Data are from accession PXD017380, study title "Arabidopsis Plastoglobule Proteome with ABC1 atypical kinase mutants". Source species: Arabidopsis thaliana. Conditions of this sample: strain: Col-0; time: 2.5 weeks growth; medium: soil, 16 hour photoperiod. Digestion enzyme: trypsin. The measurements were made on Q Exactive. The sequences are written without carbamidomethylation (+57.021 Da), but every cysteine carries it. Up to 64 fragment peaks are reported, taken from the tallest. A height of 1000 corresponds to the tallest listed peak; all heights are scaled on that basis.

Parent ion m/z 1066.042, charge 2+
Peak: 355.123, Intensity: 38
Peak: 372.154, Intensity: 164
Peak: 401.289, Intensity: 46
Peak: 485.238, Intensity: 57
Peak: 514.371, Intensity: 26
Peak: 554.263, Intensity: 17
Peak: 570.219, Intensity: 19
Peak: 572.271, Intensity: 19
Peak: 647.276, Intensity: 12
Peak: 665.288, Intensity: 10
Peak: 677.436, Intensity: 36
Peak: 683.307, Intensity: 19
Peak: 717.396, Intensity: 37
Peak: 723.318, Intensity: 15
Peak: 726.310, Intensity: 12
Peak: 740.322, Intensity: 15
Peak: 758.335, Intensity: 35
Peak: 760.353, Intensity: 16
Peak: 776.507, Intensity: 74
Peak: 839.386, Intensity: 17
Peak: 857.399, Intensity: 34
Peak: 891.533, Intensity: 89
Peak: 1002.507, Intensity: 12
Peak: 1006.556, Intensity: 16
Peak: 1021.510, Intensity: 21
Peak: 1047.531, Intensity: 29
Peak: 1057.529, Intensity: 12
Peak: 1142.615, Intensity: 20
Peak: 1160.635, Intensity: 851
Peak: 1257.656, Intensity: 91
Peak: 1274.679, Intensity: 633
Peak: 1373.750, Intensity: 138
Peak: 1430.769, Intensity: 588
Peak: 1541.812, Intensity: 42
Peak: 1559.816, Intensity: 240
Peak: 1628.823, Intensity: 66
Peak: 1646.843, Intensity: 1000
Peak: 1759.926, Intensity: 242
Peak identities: 355.123 -> b3-NH3; 372.154 -> b3; 401.289 -> y3; 485.238 -> b4; 514.371 -> y4; 554.263 -> b5-H2O; 572.271 -> b5; 677.436 -> y5; 683.307 -> b6-H2O; 740.322 -> b7-H2O; 758.335 -> b7; 776.507 -> y6; 839.386 -> b8-H2O; 857.399 -> b8; 891.533 -> y7; 1006.556 -> y8; 1057.529 -> precursor-NH3++; 1142.615 -> y10-H2O; 1160.635 -> y10; 1257.656 -> y11-NH3; 1274.679 -> y11; 1373.750 -> y12; 1430.769 -> y13; 1541.812 -> y14-H2O; 1559.816 -> y14; 1628.823 -> y15-H2O; 1646.843 -> y15; 1759.926 -> y16
Interpretation: DQQISEGVNPGDDVYIILR (99%)
PTMs: none
Cleavages seen: 13 of 18
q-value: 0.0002